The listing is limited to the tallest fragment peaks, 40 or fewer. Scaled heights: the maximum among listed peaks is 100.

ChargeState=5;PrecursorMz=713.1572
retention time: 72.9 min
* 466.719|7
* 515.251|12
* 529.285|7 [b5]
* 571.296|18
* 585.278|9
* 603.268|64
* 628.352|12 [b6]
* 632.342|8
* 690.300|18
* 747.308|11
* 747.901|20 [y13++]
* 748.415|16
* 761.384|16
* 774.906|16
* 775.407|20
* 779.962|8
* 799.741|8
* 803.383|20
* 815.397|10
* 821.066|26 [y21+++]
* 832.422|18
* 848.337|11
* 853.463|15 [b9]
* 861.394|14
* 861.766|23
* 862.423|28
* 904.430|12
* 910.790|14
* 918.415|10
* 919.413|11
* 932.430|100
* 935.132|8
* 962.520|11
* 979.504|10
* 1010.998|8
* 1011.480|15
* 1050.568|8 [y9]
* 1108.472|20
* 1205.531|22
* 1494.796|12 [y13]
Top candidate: VVIC[Carbamidomethyl]GVPGAFTPTC[Propionamide]DDNHLPSFIANADKFKEK 0.35; or something unlisted 0.65
Observed mass: 3560.750 Da

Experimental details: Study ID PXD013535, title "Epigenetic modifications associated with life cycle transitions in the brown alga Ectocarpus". Organism: Ectocarpus siliculosus. Experimental condition: strain: Ec32; material: histones from isolated nuclei; extract: acid-extracted histones, SDS-PAGE gel band, protease digest. Proteolytic enzyme: trypsin. Tandem mass spectra were obtained on Q Exactive HF-X by means of HCD fragmentation.